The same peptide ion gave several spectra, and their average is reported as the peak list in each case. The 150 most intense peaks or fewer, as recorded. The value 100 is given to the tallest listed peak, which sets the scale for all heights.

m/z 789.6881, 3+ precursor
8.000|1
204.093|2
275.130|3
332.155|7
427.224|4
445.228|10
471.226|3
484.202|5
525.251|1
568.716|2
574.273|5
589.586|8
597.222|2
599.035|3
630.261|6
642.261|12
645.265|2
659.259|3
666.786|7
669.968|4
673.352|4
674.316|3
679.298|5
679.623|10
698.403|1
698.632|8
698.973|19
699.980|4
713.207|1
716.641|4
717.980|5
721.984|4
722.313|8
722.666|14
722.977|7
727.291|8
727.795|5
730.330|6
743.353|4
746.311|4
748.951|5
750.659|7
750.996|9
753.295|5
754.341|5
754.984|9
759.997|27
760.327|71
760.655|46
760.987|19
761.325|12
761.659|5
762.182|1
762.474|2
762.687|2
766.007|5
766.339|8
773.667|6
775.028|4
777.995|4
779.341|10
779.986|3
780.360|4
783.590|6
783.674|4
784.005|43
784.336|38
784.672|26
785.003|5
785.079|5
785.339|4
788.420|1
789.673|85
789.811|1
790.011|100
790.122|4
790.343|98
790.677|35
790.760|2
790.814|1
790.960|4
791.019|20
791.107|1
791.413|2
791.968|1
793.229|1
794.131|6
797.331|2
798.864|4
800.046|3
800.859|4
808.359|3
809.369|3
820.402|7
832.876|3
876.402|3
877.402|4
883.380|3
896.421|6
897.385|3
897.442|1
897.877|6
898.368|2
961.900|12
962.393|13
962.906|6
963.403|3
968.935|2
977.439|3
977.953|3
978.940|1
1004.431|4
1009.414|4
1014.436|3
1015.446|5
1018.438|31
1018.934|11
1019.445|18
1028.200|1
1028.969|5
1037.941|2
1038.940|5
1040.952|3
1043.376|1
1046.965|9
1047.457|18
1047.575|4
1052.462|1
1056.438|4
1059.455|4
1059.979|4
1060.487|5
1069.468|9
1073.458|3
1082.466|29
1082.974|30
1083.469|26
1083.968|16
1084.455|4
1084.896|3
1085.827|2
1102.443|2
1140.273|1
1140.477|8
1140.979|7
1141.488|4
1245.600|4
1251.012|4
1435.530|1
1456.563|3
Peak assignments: 204.093 (y2) | 275.130 (y3) | 332.155 (y4) | 445.228 (y5) | 574.273 (y6) | 673.352 (y7) | 1245.600 (y13) | 808.359 (y18^2+) | 977.439 (y21^2+) | 1140.477 (y23^2+) | 760.655 (y23^3+) | 727.291 (b14^2+) | 897.385 (b18^2+) | 961.900 (b19^2+) | 1018.438 (b20^2+) | 1046.965 (b21^2+) | 1082.466 (b22^2+) | 743.353 (y8-NH3) | 896.421 (y10-H2O) | 897.442 (y10-NH3) | 968.935 (y21-NH3^2+) | 597.222 (b5-H2O) | 1435.530 (b14-H2O) | 1009.414 (b20-H2O^2+) | 1037.941 (b21-H2O^2+) | 1073.458 (b22-H2O^2+) | 783.674 (precursor-H2O^3+) | 784.005 (precursor-NH3^3+) | 789.673 (precursor^3+) | 727.795 (b14^2+ iso1) | 760.987 (y23^3+ iso1) | 761.325 (y23^3+ iso2) | 761.659 (y23^3+ iso3) | 784.336 (precursor-NH3^3+ iso1) | 784.672 (precursor-NH3^3+ iso2) | 785.003 (precursor-NH3^3+ iso3) | 790.011 (precursor^3+ iso1) | 790.343 (precursor^3+ iso2) | 790.677 (precursor^3+ iso3) | 897.877 (b18^2+ iso1) | 898.368 (b18^2+ iso2) | 962.393 (b19^2+ iso1) | 962.906 (b19^2+ iso2) | 963.403 (b19^2+ iso3) | 977.953 (y21^2+ iso1) | 1018.934 (b20^2+ iso1) | 1019.445 (b20^2+ iso2) | 1047.457 (b21^2+ iso1) | 1082.974 (b22^2+ iso1) | 1083.469 (b22^2+ iso2) | 1083.968 (b22^2+ iso3) | 1140.979 (y23^2+ iso1) | 1141.488 (y23^2+ iso2)
Candidate: SYYNSHGGGAQGHHPGSVELGANA
P(correct): 90%
Matched intensity: 62%; Bond coverage: 11 of 23; Order not fixed by the main ion series: N4-H6, G7-Q11, G12-H14, P15-S17, N23-A24

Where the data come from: The origin of the sample is Zea mays. Spectra were acquired by CID fragmentation.